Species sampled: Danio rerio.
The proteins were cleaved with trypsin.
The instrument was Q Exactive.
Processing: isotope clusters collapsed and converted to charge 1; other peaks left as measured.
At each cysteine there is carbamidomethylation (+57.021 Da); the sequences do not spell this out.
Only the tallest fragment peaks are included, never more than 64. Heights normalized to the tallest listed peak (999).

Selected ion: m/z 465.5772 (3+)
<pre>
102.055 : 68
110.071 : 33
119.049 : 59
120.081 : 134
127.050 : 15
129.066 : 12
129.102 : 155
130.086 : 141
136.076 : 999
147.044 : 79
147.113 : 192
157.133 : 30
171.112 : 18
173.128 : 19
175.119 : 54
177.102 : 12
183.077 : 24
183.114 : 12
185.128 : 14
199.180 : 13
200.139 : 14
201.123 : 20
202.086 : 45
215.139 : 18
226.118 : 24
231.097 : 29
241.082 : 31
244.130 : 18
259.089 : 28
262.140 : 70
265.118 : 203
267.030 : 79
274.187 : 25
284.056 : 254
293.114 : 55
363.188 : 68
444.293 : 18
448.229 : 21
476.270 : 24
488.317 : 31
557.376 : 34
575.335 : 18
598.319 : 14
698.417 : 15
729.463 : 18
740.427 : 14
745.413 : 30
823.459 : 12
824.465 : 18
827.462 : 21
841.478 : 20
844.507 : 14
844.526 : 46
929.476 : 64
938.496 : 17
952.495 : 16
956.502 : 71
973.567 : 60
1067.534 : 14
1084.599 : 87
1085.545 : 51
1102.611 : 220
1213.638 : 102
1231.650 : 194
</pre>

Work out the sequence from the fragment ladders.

The precursor ion (m/z 465.5772, charge 3+) has a neutral mass of 1393.710 Da.

y ladder from the C-terminus, baseline water + proton = 19.018:
y1 147.113: +128.095 = K
y2 262.140: +115.027 = D
y3 363.188: +101.048 = T
y4 476.270: +113.082 = L/I
y5 575.335: +99.065 = V
y7 844.526: +269.191 = a gap (could be L/I + R, in either order)
y8 973.567: +129.041 = E
y9 1102.611: +129.044 = E
y10 1231.650: +129.039 = E
Spacing between the final y ion and MH+: 163.07 = Y

These singly charged ions give only part of the sequence: YEEE{269.191}VLTDK. I and L are not distinguished.

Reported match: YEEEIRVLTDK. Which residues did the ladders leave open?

- IR: calculated 269.185, observed 269.191
Calculated mass 1393.709 Da; observed 1393.710 Da.

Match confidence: firm
Ion assignments:
136.076  imm. Y
1102.611  y_9
265.118  a_2
1231.650  y_10
147.113  y_1
129.102  y_1-H2O
130.086  y_1-NH3
1213.638  y_10-H2O
1084.599  y_9-H2O
262.140  y_2
363.188  y_3
102.055  imm. E
973.567  y_8
293.114  b_2
844.526  y_7
476.270  y_4
244.130  y_2-H2O
215.139  int. LT
575.335  y_5